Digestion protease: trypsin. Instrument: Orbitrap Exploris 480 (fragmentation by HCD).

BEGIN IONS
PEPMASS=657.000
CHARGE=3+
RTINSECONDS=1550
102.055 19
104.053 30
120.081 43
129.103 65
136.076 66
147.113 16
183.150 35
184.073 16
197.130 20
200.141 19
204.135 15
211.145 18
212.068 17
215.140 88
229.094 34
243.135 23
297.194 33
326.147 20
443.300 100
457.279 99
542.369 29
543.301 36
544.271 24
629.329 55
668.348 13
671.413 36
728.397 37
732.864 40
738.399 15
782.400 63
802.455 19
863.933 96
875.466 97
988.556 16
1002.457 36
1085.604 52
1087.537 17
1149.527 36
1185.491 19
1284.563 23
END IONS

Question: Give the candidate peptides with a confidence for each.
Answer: ELYVERDDFMEVPAKK
ID confidence: very high

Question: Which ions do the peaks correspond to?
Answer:
- 147.113: y1
- 443.300: y4
- 542.369: y5
- 671.413: y6
- 802.455: y7
- 668.348: y11^2
- 732.864: y12^2
- 782.400: y13^2
- 863.933: y14^2
- 243.135: b2
- 129.103: y1-18
- 1002.457: b8-18
- 1149.527: b9-18
- 102.055: a1
- 215.140: a2
- 197.130: int. VP
- 200.141: int. AK
- 297.194: int. PAK
- 104.053: Imm-M
- 120.081: Imm-F
- 136.076: Imm-Y
Further peaks fit a co-eluting peptide: NNPIFVGDPGVGK (2+), giving y2 204.135, b2 229.094, b3 326.147, y5 457.279, y7 629.329, y8 728.397, y9 875.466, y10 988.556, y11 1085.604